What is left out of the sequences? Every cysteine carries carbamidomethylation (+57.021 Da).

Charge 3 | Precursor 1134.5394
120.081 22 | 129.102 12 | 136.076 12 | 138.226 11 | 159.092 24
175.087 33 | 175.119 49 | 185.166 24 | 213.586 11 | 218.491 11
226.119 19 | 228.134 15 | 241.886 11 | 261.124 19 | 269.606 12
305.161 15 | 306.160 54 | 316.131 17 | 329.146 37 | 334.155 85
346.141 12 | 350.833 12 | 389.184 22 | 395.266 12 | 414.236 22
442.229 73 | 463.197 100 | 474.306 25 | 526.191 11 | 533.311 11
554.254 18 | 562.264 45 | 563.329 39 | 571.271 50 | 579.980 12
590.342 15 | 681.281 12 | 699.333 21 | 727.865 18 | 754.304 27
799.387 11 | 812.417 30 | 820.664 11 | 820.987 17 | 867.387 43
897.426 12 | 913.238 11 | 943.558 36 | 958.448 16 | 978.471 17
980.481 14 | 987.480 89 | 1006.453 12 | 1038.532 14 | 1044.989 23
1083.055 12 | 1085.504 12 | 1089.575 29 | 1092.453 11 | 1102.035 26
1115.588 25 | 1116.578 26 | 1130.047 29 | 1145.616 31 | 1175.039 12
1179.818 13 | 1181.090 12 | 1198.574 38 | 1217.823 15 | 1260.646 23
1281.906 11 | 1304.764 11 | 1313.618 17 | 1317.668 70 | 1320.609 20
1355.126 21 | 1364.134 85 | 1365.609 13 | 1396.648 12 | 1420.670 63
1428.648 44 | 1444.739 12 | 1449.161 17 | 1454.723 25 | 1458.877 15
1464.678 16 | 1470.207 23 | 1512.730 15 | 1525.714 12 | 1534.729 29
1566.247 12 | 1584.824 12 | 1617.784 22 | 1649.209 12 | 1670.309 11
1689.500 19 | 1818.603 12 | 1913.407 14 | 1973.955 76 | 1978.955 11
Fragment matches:
y4 474.306
y8 943.558
y10 +SD 1145.616
y11 +D 1260.646
y12 +G 1317.668
y13 +H 1454.723
y13++ 727.865
y14 +Y 1617.784
y18 1973.955
y18++ 987.480
y19++ +D 1044.989
y21++ +GI 1130.047
y22++ +H 1198.574
y24++ +DE 1320.609
y25++ +S 1364.134
y26++ +I 1420.670
y27++ +V 1470.207
y28++ +E 1534.729
b2 +FW 334.155
b3 +E 463.197
b4 +V 562.264
b8 1006.453
b11 +HGI 1313.618
b12 +D 1428.648
b13 +P 1525.714
y18-H2O++ 978.471
y25-H2O++ 1355.126
a2 306.160
int. WE 316.131
F immonium 120.081
Y immonium 136.076
W immonium 159.092
Peptide call: FWEVISDEHGIDPTGTYHGDSDLQLDRISV (0.99)
Formula: C150H221N39O52 | Precursor mass error: +3.4 ppm | Cleavages seen: 17 of 29 | Source protein: Tubulin beta chain (TUBB, P07437) | Organism: Homo sapiens | Precursor neutral mass: 3400.596 Da | Order taken from the database: F1-W2, D7-E8, G10-I11, T14-T16, S21-D22, L23-D26, R27-V30

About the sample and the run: The sample was taken from Homo sapiens. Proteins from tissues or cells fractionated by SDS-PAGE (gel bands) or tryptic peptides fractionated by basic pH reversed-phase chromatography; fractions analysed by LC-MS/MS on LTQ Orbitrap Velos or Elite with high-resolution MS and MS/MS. Frag. method: HCD.